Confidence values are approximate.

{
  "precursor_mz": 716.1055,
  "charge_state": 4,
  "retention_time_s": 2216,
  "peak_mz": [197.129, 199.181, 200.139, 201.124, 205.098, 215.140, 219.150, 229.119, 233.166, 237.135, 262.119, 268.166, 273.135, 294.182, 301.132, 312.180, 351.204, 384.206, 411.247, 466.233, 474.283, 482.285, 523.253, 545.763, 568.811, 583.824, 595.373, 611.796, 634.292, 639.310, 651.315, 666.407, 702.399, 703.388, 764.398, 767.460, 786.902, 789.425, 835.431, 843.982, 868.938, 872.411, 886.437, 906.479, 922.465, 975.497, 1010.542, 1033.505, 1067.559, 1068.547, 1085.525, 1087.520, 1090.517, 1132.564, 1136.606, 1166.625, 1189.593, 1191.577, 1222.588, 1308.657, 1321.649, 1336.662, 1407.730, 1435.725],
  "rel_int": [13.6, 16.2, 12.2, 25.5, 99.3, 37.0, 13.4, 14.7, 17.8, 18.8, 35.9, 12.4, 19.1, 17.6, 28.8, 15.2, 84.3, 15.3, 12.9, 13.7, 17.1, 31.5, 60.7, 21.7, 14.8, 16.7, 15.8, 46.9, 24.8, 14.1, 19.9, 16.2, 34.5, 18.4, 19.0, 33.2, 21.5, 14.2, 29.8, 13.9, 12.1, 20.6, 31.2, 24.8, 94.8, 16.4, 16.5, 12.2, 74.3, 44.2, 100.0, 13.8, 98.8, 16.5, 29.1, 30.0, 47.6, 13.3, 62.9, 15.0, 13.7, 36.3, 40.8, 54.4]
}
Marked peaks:
201.124  LD-CO internal
205.098  b2
229.119  LD internal
237.135  VH internal
262.119  b3
273.135  HY-CO internal
294.182  y2
301.132  HY internal
351.204  y3
384.206  FVH internal
466.233  y4
474.283  GFIR internal
523.253  y5
611.796  y11++
634.292  y6-NH3
651.315  y6
764.398  y7
835.431  y8
886.437  y24+++
906.479  b8
922.465  y9
975.497  b9-H2O
1033.505  b10-NH3
1085.525  y10
1189.593  b22-H2O++
1222.588  y11
1321.649  y12
Assignment: GFGFIRLDSGEDVFVHYSALQGDGFK (confidence 0.99)
Matched intensity: 52% | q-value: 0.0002 | Organism: Nitrospira moscoviensis | Precursor neutral mass: 2860.393 Da | Residues the ladder does not order: G1-F2, F4-D8, S9-F14, F25-K26
Probable co-eluting peptide: GTLSIAHSIANAYALTIVGGGETALAVHR, charge 4, m/z 716.64; its peaks: y2 312.180, y3 411.247, y4 482.285, y5 595.373, y6 666.407, y10 1010.542, y11 1067.559, b12 1136.606, y12 1166.625

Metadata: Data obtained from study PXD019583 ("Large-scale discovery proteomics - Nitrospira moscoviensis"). Organism: Nitrospira moscoviensis. Conditions of this sample: strain: M-1; genome: NZ_CP011801.1; material: cells; medium: NOB mineral salts medium with nitrite; setting: membrane bioreactor, steady state; extract: membrane protein fraction (DDM solubilised). Protein digestion was performed with trypsin. Run on Q Exactive.